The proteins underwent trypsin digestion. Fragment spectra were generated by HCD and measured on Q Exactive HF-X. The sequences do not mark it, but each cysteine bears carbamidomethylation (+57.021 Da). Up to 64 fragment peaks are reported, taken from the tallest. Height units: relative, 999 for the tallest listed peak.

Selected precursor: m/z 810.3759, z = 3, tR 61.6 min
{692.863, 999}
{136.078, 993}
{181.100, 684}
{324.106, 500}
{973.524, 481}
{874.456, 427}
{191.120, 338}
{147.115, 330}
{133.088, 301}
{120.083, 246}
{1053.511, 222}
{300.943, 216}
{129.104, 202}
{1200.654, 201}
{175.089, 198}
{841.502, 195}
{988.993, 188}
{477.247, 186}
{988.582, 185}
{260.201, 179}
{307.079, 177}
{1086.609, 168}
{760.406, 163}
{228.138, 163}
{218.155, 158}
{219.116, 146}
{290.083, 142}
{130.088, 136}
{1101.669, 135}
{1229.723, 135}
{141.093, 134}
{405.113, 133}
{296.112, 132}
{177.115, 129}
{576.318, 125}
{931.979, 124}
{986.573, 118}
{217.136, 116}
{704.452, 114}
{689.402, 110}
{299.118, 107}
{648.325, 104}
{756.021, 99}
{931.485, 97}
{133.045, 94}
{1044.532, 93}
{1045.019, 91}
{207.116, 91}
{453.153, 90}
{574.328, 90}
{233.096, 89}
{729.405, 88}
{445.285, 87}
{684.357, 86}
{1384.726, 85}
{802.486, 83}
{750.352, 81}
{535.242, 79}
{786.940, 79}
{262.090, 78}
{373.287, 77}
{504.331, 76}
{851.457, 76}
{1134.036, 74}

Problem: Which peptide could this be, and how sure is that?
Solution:
#1 YCEDCEDDIQLFHSIMLLK 99%

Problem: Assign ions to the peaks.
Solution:
120.083,imm. F
129.104,y1-H2O
130.088,y1-NH3
133.045,imm. C(cam)
136.078,imm. Y
147.115,y1
260.201,y2
296.112,a2
324.106,b2
373.287,y3
405.113,int CED
453.153,b3
504.331,y4
704.452,y6
756.021,y18³⁺
786.940,y13²⁺
841.502,y7
851.457,y14²⁺
931.485,y15²⁺
931.979,y15²⁺+i
988.582,y8
988.993,y16²⁺
1045.019,y17-NH3²⁺
1053.511,y17²⁺
1101.669,y9
1229.723,y10